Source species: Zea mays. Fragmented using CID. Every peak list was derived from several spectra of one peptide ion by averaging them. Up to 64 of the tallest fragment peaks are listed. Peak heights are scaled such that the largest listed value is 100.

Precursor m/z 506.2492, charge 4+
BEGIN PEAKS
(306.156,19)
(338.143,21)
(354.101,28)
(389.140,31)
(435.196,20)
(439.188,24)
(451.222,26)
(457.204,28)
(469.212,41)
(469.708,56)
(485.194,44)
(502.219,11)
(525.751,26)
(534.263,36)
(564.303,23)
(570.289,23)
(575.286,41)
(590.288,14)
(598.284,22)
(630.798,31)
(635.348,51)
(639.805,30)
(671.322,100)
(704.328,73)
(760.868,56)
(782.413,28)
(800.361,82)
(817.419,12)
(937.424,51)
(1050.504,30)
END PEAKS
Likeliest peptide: W[Oxidation]DALLEEVIHEHVEMR
Confidence: secure, 99%
Modified residues: oxidation on W1; Elemental formula: C89H136N24O28S; Theoretical neutral mass: 2020.9677 Da; Intensity explained: 64%; Cleavages seen: 12 of 15; From protein: Cytochrome P450 71C3 (CYP71C3, P93703); Location: 274-289; Species: Zea mays
Interpreted peaks: 306.156: y2, 389.140: b3, 435.196: y3, 469.212: y7++, 502.219: b4, 525.751: y8++, 534.263: y4, 575.286: y9++, 630.798: y10-H2O++, 639.805: y10++, 671.322: y5, 704.328: y11++, 760.868: y12++, 800.361: y6, 817.419: y13++, 937.424: y7, 1050.504: y8